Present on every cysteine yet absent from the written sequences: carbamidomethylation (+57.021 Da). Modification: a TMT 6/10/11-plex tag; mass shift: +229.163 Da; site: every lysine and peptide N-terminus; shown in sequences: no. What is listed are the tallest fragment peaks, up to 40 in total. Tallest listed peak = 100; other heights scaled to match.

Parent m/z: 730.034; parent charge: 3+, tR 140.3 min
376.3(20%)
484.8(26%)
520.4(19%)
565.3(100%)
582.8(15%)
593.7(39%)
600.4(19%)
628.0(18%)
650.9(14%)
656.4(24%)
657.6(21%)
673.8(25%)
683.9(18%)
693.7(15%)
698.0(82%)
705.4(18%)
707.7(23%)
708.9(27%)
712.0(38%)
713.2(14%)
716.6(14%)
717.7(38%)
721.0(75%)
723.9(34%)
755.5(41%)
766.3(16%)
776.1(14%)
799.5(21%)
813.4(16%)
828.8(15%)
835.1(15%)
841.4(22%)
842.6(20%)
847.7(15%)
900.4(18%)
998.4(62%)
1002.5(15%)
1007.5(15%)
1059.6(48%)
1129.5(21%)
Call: EIIAVSCGPPQ[Deamidated]CQETIR, probability 20% or EIIAVSCGPPQCQ[Deamidated]ETIR, probability 20% or other, probability 60%
The doubt is over which residue is modified.
Identified fragments (best match): 565.3 [y(9)^2+]; 593.7 [y(10)^2+]; 656.4 [b(4)]; 673.8 [y(11)^2+]; 717.7 [y(12)^2+]; 723.9 [p-H2O^3+]; 755.5 [b(5)]; 900.4 [b(14)^2+]; 998.4 [b(16)-H2O^2+]; 1002.5 [b(7)]; 1007.5 [b(16)^2+]; 1059.6 [b(8)]; 1129.5 [y(9)]

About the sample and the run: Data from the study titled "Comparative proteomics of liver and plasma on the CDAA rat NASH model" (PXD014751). Sample: Rattus norvegicus. Conditions of this sample: strain: Han Wistar (RjHan:WI); time: 12 weeks on diet; diet: CDAA and CSAA animals mixed in one TMT plex. Digestion enzyme: trypsin. Instrument: Orbitrap Fusion Lumos, CID. Expect fragment mass errors of up to 0.5 m/z.